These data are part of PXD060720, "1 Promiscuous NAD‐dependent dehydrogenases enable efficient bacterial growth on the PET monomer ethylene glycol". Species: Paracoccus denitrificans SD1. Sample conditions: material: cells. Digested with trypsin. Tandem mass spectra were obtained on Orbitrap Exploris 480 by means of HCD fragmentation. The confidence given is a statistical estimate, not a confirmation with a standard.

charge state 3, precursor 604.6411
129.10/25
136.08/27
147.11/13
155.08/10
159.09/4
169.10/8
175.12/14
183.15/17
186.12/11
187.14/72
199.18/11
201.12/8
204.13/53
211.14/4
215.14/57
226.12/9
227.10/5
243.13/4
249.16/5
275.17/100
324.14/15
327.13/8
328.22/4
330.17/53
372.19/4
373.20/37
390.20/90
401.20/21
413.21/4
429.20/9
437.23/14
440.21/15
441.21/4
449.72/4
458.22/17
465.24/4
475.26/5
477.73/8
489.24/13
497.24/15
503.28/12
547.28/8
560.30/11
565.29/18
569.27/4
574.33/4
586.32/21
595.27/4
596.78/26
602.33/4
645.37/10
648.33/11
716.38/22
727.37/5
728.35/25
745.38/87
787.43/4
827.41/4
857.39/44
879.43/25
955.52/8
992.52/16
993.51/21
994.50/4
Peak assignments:
- y1, 147.11
- y2, 204.13
- y5, 547.28
- y6, 648.33
- y7, 745.38
- y7^2, 373.20
- y9, 955.52
- b2, 324.14
- b3, 437.23
- b4, 565.29
- b5, 728.35
- b6, 857.39
- b6^2, 429.20
- b7^2, 477.73
- y1-H2O, 129.10
- y2-H2O, 186.12
- y7-H2O, 727.37
- int(PTNQ), 441.21
- Imm-Y, 136.08
- Imm-W, 159.09
Possible identities:
1. WHIQYEPLPTNQTGK	0.99
Chemical formula: C83H122N22O24
Cleavages seen: 11 of 14
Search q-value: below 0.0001
Organism: Paracoccus denitrificans
Observed mass: 1810.901 Da
Order not shown by the fragments: W1-H2, N11-T13
Apparently also in the isolation window: TLLYNIAENR [z=2] - y1 175.12, b2 215.14, b3 328.22, y4 489.24, y5 602.33, y7 879.43, y8 992.52